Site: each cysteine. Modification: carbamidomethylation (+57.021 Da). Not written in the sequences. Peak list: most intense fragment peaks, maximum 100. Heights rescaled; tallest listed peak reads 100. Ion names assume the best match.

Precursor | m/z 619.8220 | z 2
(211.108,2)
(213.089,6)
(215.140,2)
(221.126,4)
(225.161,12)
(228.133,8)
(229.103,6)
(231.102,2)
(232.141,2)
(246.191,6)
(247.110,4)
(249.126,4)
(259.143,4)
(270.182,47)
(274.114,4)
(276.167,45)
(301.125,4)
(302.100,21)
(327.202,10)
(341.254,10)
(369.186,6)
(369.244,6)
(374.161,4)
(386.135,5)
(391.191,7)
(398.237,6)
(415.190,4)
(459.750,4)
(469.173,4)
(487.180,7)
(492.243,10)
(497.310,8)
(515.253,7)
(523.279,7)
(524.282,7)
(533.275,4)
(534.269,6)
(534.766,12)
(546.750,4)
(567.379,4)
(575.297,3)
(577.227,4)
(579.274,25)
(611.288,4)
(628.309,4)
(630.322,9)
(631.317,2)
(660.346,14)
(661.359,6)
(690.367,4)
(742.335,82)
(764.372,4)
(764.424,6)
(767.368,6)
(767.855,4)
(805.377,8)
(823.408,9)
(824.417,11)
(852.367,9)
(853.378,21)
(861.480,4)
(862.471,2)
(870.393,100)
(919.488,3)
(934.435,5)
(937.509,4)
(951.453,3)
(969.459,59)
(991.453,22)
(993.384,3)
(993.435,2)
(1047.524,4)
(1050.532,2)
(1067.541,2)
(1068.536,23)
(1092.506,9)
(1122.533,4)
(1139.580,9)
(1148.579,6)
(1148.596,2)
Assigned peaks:
276.167 → y2
391.191 → y3
492.243 → y4
579.274 → y5
742.335 → y6
870.393 → y7
969.459 → y8
1068.536 → y9
534.766 → y9²⁺
1139.580 → y10
270.182 → b3
369.244 → b4
497.310 → b5
259.143 → y2-NH3
374.161 → y3-NH3
853.378 → y7-NH3
951.453 → y8-H2O
1050.532 → y9-H2O
1122.533 → y10-NH3
341.254 → a4
228.133 → int VQ
327.202 → int VVQ
398.237 → int AVVQ
Best match: VAVVQYSTDTR (prob. 99%)
PTMs: none; Elemental formula: C53H87N15O19; Mass error: -0.7 ppm; Share of listed intensity explained: 61%; Measured neutral mass: 1237.629 Da; Residues the ladder does not order: T10-R11

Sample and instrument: The sample originates from Oncorhynchus mykiss. Sample details: material: posterior intestinal mucosa; treatment: mock exposure (sterile tryptic soya broth); time: 3 days post exposure; extract: FASP tryptic digest. Cleavage enzyme: trypsin. Instrument of acquisition: TripleTOF 5600.